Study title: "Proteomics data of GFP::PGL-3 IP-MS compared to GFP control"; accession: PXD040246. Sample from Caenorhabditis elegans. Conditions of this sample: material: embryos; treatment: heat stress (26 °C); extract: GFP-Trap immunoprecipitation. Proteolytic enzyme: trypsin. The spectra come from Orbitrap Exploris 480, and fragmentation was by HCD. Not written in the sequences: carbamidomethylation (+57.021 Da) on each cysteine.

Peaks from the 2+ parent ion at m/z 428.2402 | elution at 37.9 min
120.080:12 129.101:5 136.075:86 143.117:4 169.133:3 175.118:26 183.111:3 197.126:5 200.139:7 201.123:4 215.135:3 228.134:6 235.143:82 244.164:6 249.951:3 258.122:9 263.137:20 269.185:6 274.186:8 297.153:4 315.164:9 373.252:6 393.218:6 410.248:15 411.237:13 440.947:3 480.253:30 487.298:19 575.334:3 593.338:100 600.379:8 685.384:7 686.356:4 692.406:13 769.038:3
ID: YVLSFAR
Reliability: near certain, 99%
Mods: none
Theoretical neutral mass: 854.4650 Da
Error: +0.9 ppm
Intensity explained: 71%
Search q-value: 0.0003
Neutral mass: 854.466 Da
Annotation:
ion	m/z
F immonium	120.080
Y immonium	136.075
y1	175.118
internal-LS-H2O	183.111
internal-LS	201.123
a2	235.143
b2	263.137
y3	393.218
y4	480.253
y5	593.338
y6	692.406